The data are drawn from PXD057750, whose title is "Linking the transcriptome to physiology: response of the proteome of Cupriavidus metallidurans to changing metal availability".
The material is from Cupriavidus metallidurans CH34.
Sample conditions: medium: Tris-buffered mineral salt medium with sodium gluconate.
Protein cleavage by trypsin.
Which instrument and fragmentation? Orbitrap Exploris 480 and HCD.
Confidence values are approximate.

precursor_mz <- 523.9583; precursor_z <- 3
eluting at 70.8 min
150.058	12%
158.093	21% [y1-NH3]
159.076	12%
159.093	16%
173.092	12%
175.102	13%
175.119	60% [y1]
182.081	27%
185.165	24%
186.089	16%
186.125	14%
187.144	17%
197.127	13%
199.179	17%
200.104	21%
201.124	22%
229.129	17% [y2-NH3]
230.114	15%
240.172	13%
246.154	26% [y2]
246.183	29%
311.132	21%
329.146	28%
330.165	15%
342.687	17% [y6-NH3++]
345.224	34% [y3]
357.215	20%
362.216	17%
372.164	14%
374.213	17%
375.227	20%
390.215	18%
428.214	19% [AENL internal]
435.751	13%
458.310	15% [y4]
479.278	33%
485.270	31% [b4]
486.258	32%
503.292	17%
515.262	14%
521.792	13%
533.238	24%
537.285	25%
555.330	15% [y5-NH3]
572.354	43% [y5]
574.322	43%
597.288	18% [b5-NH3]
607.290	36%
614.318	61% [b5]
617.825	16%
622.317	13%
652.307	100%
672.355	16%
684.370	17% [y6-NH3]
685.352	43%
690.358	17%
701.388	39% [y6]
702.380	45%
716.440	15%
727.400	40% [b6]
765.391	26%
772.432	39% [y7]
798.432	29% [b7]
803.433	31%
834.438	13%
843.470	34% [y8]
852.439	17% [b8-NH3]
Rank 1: K[Carbamidomethyl]AIDELAAENLVAR
Posterior probability: 55%
Other contenders: [Carbamidomethyl]-KAIDELAAENLVAR (35%)
Positional isomers that this scan does not fully resolve.